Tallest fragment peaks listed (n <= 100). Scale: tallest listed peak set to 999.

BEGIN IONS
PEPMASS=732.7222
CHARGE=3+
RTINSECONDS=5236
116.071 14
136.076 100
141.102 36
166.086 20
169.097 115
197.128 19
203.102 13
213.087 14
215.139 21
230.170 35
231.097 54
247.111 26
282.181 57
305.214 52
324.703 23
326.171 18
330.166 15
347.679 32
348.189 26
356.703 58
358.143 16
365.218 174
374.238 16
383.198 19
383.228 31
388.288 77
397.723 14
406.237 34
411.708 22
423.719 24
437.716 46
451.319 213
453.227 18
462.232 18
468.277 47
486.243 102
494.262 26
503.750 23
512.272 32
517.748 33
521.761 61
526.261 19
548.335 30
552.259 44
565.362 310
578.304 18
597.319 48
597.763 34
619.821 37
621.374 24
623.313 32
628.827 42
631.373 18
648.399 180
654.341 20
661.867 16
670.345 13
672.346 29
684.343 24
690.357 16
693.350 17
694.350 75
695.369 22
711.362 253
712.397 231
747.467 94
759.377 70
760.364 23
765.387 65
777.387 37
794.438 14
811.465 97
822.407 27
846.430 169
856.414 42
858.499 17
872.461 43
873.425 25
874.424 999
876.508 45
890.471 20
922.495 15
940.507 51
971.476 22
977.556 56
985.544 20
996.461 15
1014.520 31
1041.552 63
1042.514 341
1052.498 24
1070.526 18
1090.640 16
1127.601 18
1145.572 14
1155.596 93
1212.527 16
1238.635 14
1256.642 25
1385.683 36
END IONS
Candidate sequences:
- (tmtpro)-YEGGYPALTEVM(ox)NK(tmtpro) (99%)
Molecular formula: C86[13C]14H156N18[15N]4O30S
Backbone bonds with an ion: 13 of 13
Species: Homo sapiens
Measured neutral mass: 2195.145 Da
Fragment annotation:
| m/z | ion |
|---|---|
| 451.319 | y1 |
| 565.362 | y2 |
| 712.397 | y3 |
| 356.703 | y3(2+) |
| 811.465 | y4 |
| 406.237 | y4(2+) |
| 940.507 | y5 |
| 1041.552 | y6 |
| 661.867 | y9(2+) |
| 468.277 | b1 |
| 597.319 | b2 |
| 654.341 | b3 |
| 711.362 | b4 |
| 874.424 | b5 |
| 971.476 | b6 |
| 1042.514 | b7 |
| 1155.596 | b8 |
| 1256.642 | b9 |
| 1385.683 | b10 |
| 548.335 | y2-NH3 |
| 648.399 | y3-CH4SO |
| 695.369 | y3-NH3 |
| 324.703 | y3-CH4SO(2+) |
| 348.189 | y3-NH3(2+) |
| 747.467 | y4-CH4SO |
| 794.438 | y4-NH3 |
| 374.238 | y4-CH4SO(2+) |
| 397.723 | y4-NH3(2+) |
| 876.508 | y5-CH4SO |
| 922.495 | y5-H2O |
| 977.556 | y6-CH4SO |
| 512.272 | y6-H2O(2+) |
| 1090.640 | y7-CH4SO |
| 693.350 | b4-H2O |
| 856.414 | b5-H2O |
| 1238.635 | b9-H2O |
| 846.430 | a5 |
| 1014.520 | a7 |
| 1127.601 | a8 |
| 141.102 | PA-CO internal |
| 169.097 | PA internal |
| 197.128 | LT-H2O internal |
| 203.102 | TE-CO internal |
| 213.087 | TE-H2O internal |
| 215.139 | LT internal |
| 231.097 | TE internal |
| 247.111 | VM(ox) internal |
| 282.181 | PAL internal |
| 330.166 | TEV internal |
| 383.228 | PALT internal |
| 136.076 | imm(Y) |
| 305.214 | intact tag |

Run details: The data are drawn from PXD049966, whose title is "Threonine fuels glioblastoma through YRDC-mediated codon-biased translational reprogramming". The sample was sourced from Homo sapiens. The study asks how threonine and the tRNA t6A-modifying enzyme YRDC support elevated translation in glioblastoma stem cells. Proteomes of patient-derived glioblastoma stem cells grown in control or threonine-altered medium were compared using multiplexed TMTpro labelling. Experimental condition: strain: GSC456; material: glioblastoma stem cells; health: glioblastoma; fraction: 04. For digestion, trypsin was used. Instrument: Orbitrap Fusion Lumos (fragmentation by HCD).